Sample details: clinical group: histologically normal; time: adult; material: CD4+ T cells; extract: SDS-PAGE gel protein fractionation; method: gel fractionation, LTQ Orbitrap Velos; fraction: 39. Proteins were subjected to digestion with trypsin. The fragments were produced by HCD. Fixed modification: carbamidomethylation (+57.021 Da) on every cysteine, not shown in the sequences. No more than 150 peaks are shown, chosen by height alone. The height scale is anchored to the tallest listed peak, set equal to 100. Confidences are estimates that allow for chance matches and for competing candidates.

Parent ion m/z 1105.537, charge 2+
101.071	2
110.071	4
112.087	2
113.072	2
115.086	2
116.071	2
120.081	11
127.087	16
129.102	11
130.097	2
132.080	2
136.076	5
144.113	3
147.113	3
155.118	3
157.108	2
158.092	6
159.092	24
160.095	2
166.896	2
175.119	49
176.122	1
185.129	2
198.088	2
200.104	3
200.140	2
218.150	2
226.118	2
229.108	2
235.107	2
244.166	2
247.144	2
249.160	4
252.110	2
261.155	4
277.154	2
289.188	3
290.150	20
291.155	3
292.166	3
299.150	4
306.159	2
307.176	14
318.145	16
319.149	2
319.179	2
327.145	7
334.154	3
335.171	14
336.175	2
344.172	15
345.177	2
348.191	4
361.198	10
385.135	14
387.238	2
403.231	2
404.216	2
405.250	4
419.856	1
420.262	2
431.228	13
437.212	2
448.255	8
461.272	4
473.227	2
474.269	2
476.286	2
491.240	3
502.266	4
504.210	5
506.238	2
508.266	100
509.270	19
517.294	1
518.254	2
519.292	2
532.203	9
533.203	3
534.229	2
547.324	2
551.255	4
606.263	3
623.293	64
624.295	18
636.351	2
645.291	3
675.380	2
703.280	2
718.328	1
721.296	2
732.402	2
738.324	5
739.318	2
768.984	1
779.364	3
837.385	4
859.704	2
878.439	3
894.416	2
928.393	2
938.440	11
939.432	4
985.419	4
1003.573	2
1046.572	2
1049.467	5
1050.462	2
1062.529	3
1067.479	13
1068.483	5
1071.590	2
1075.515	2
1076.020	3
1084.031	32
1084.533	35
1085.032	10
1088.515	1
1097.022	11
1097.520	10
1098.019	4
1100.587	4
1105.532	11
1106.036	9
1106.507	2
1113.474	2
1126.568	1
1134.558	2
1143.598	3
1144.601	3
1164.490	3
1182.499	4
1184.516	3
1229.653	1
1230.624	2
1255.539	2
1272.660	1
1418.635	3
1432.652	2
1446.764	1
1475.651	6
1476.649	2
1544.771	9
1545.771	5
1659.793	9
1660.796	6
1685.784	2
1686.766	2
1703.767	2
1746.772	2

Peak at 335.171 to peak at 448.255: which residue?
Between the peaks lies a gap of 113.084, matching leucine or isoleucine (L/I), for which the residue mass is 113.084.

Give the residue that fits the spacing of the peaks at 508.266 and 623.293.
The gap amounts to 115.027; the matching residue is aspartate (D) at residue mass 115.027.

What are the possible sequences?
(+43.01)-KYIAAQGPRDETVDDFWR (0.99)

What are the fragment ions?
| m/z | ion |
|---|---|
| 175.12 | y1 |
| 361.20 | y2 |
| 508.27 | y3 |
| 623.29 | y4 |
| 738.32 | y5 |
| 837.39 | y6 |
| 938.44 | y7 |
| 1067.48 | y8 |
| 1182.50 | y9 |
| 718.33 | y11²⁺ |
| 335.17 | b2 |
| 448.26 | b3 |
| 519.29 | b4 |
| 1143.60 | b10 |
| 157.11 | y1-H2O |
| 158.09 | y1-NH3 |
| 344.17 | y2-NH3 |
| 491.24 | y3-NH3 |
| 606.26 | y4-NH3 |
| 721.30 | y5-NH3 |
| 1049.47 | y8-H2O |
| 1164.49 | y9-H2O |
| 1418.64 | y11-NH3 |
| 1475.65 | y12-NH3 |
| 318.15 | b2-NH3 |
| 431.23 | b3-NH3 |
| 502.27 | b4-NH3 |
| 1126.57 | b10-NH3 |
| 1685.78 | b15-NH3 |
| 144.11 | a1 |
| 307.18 | a2 |
| 420.26 | a3 |
| 1097.02 | precursor-NH3²⁺ |
| 1105.53 | precursor²⁺ |
| 185.13 | internal IA |
| 200.10 | internal AQ |
| 249.16 | internal YI-CO |
| 277.15 | internal YI |
| 306.16 | internal FW-CO |
| 334.15 | internal FW |
| 348.19 | internal YIA |
| 101.07 | imm Q |
| 112.09 | imm R-NH3 |
| 120.08 | imm F |
| 136.08 | imm Y |
| 159.09 | imm W |
| 160.10 | imm W isotope |
| 176.12 | y1 isotope |
| 319.15 | b2-NH3 isotope |
| 336.18 | b2 isotope |
| 345.18 | y2-NH3 isotope |
| 509.27 | y3 isotope |
| 624.30 | y4 isotope |
| 1050.46 | y8-H2O isotope |
| 1068.48 | y8 isotope |
| 1097.52 | precursor-NH3²⁺ isotope |
| 1098.02 | precursor-NH3²⁺ 2nd isotope |
| 1106.04 | precursor²⁺ isotope |
| 1144.60 | b10 isotope |
| 1476.65 | y12-NH3 isotope |

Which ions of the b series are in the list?
b2, b3, b4 and b10.

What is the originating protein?
Receptor-type tyrosine-protein phosphatase C (PTPRC, P08575), residues 721 to 738.